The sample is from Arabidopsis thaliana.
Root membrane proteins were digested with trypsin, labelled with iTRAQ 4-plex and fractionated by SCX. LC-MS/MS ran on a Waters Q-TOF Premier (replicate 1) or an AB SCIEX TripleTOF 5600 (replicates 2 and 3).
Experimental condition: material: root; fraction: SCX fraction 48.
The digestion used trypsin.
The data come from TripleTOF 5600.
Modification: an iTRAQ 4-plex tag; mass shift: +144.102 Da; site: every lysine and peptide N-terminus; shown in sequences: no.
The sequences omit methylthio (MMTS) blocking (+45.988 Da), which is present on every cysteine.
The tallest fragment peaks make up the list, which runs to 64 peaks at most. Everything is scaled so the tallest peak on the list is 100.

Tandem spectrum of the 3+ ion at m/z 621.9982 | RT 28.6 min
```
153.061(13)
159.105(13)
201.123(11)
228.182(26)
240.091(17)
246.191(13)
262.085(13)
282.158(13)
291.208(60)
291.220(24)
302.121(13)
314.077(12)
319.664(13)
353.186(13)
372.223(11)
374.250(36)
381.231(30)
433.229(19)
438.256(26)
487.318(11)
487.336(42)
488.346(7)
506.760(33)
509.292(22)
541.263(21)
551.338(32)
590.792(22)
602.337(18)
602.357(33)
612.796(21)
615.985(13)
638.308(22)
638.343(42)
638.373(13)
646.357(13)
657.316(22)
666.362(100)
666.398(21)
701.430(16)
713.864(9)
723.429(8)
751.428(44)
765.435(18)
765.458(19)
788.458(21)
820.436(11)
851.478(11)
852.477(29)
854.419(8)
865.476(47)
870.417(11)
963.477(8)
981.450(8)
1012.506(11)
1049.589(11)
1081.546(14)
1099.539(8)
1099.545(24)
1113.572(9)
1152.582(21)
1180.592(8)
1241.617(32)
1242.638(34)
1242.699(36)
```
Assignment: HVQELNM[Oxidation]SVDLM[Oxidation]K - 0.90
Modified residues: oxidation on M7 and oxidation on M12
Calculated mass: 1862.9474 Da
Mass error: +13.6 ppm
Explained intensity: 48%
Bonds covered: 11 of 12
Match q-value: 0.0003
Explained peaks:
291.220 → y1 +K
438.256 → y2 +M[Oxidation]
551.338 → y3 +L
666.362 → y4 +D
765.435 → y5 +V
852.477 → y6 +S
381.231 → b2 +HV
509.292 → b3 +Q
638.343 → b4 +E
751.428 → b5 +L
865.476 → b6 +N
433.229 → b6++
1012.506 → b7 +M[Oxidation]
506.760 → b7++
1099.539 → b8 +S
657.316 → b10++ +VD
713.864 → b11++ +L
487.336 → y3-CH4SO
1081.546 → b8-H2O
541.263 → b8-H2O++
1180.592 → b9-H2O
590.792 → b9-H2O++
723.429 → a5
615.985 → precursor-H2O+++
262.085 → internal-NM[Oxidation]